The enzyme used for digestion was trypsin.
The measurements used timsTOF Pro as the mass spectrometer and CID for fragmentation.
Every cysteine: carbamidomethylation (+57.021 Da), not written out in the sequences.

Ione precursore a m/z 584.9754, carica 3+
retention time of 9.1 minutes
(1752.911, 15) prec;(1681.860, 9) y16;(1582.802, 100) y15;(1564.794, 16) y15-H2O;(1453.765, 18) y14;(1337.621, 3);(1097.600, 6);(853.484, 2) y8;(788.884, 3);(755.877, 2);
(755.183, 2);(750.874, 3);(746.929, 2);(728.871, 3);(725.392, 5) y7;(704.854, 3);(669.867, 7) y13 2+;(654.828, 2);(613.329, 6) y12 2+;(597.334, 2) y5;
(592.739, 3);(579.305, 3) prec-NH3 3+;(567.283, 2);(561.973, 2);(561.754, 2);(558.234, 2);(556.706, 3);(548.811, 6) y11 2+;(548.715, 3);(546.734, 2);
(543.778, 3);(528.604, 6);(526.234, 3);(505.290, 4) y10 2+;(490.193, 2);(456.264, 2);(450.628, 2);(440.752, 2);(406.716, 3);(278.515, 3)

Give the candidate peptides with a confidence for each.
AVEDLESVGKGAVHDVK
Assignment confidence: 99%

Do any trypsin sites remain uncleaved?
Yes; the enzyme missed 1, after K10.

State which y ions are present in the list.
y5, y7, y8, y10, y11, y12, y13, y14, y15 and y16.

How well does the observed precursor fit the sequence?
The theoretical m/z is 584.9757, which gives an error of -0.6 ppm.

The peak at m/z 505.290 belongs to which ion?
The peak at m/z 505.290 is assigned to y10 2+, which represents the last 10 residues (VGKGAVHDVK), charge 2+.